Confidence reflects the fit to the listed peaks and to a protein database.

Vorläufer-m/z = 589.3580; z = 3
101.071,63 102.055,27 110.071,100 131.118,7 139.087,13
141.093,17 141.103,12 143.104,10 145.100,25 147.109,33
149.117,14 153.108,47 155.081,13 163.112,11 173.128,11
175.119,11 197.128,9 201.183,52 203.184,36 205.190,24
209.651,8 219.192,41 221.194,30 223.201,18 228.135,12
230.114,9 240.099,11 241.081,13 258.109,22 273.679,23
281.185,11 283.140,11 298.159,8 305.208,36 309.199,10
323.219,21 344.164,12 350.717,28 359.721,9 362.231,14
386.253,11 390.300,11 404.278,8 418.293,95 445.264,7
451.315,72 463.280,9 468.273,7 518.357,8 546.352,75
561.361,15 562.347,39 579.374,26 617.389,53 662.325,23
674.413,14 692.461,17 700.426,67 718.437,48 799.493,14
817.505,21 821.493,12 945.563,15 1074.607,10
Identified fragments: y1 451.32; y2 579.37; y3 692.46; y4 821.49; b1 418.29; b2 546.35; b3 617.39; b4 718.44; b5 817.51; b6 945.56; b7 1074.61; y2-H2O 561.36; y2-NH3 562.35; b4-H2O 700.43; b5-H2O 799.49; a1 390.30; a2 518.36; imm(Q) 101.07; imm(E) 102.06; tag ion 305.21
Hits: {"(+304.21)-LQATVQELQK(+304.21)": 0.99}
Modified residues: an iTRAQ 8-plex tag on the N-terminus and an iTRAQ 8-plex tag on K10; Theoretical neutral mass: 1765.0559 Da; Error: -2.1 ppm; Bonds covered: 9 of 9; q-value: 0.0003; Order taken from the database: none

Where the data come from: Sample species: Capra hircus. Sample conditions: strain: Anhui white goat; material: ovary; itraq mix: prepubertal and pubertal ovaries. For digestion, trypsin was used. For these measurements the instrument was Q Exactive HF.